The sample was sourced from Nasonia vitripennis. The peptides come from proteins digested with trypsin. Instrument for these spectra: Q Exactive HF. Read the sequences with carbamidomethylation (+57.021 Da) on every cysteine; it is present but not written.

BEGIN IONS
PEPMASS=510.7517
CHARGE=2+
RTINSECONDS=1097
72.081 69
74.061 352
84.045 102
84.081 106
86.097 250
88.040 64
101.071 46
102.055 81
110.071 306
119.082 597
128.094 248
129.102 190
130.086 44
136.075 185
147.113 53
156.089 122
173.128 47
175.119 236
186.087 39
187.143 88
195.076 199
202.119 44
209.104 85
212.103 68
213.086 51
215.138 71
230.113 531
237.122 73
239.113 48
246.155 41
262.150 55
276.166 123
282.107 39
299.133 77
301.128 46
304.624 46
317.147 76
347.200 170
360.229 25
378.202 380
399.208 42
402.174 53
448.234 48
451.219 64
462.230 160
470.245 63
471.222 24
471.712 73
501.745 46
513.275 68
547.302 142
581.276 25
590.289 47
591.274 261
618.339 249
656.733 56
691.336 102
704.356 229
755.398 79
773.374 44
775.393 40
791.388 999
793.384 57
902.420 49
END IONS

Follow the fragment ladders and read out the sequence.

Precursor: m/z 510.7517; charge: 2+; neutral mass: 1019.489 Da.

y ladder as read from the C-terminus, with water plus a proton (19.018) as the base:
y1 175.119: +156.101 = R
y2 246.155: +71.036 = A
y3 347.200: +101.045 = T
y4 462.230: +115.030 = D
y5 591.274: +129.044 = E
y6 704.356: +113.082 = L/I
y7 791.388: +87.032 = S
Between the last y ion and the whole peptide (MH+): 229.11 = a mass that would fit Q + T

b series read N-terminus first; origin at a proton (1.007):
b2 230.113: +229.106 = a mass that would fit Q + T
b3 317.147: +87.034 = S

Sequence with mass gaps: [gap 229.106]SLEDTAR. Any L could be I.

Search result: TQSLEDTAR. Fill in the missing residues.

The gap of 229.106 is TQ, calculated 229.106.
Calculated mass 1019.488 Da; observed 1019.489 Da.

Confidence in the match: firm, 99%
Peak assignments: 74.061 (a1); 84.045 (immonium E-H2O); 86.097 (immonium L/I); 88.040 (immonium D); 101.071 (immonium Q); 102.055 (immonium E); 175.119 (y1); 202.119 (a2); 212.103 (b2-H2O); 213.086 (b2-NH3); 230.113 (b2); 246.155 (y2); 299.133 (b3-H2O); 317.147 (b3); 347.200 (y3); 451.219 (y8-H2O++); 462.230 (y4); 501.745 (precursor-H2O++); 591.274 (y5); 704.356 (y6); 773.374 (y7-H2O); 791.388 (y7); 902.420 (y8-NH3)